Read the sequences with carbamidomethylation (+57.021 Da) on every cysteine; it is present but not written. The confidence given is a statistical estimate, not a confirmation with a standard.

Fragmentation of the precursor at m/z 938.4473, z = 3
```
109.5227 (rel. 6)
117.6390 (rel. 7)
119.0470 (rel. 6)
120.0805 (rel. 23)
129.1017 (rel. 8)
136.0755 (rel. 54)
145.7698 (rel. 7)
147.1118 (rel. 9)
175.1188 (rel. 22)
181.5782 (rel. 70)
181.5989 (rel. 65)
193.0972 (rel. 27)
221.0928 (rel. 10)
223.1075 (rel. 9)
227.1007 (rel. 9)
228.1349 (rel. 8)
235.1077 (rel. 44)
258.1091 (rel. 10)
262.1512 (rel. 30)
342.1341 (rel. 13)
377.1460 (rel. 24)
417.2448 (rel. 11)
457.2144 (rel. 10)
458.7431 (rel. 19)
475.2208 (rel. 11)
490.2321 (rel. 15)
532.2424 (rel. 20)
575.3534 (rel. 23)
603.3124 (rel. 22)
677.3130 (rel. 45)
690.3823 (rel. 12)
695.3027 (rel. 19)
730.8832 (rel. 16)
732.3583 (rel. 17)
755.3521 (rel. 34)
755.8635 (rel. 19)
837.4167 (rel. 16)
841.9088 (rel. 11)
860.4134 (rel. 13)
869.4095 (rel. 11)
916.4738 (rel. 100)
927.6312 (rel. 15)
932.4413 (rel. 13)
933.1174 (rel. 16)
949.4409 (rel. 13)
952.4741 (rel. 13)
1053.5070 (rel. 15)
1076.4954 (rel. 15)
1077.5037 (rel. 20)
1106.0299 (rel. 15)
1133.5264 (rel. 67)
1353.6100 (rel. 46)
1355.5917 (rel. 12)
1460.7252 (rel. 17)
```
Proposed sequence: DFNLLEQTETLGVGYGCPEDSLISR [0.99]
PTMs: only the fixed ones
Calculated monoisotopic mass: 2812.3225 Da
Precursor error: -0.9 ppm
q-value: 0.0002
Protein's organism: Homo sapiens
Residues the ladder does not order: D1-N3, T8-L11, G12-V13, G14-Y15, P18-E19, S21-I23
Assigned peaks: imm. F 120.08, imm. Y 136.08, y_1+ 175.12, GY-CO internal 193.10, GY internal 221.09, PE internal 227.10, NL internal 228.13, a_2+ 235.11, EQ internal 258.11, y_2+ 262.15, b_3+ 377.15, y_8++ 458.74, b_4+ 490.23, y_5+ 575.35, b_5+ 603.31, y_12++ 677.31, y_6+ 690.38, b_6+ 732.36, y_14++ 755.35, b_7+ 860.41, y_8+ 916.47, precursor-H2O+++ 932.44, y_9+ 1076.50, y_9+ M+1 1077.50, y_20++ 1106.03, y_10+ 1133.53, y_12+ 1353.61, b_13+ 1460.73

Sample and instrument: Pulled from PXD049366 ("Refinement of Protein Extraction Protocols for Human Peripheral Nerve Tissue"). Origin (species): Homo sapiens. Sample details: material: sural nerve tissue, fresh frozen; extract: 8 M urea, Bioruptor sonication. Protein digestion was performed with trypsin. MS/MS on Orbitrap Eclipse, fragmentation by HCD.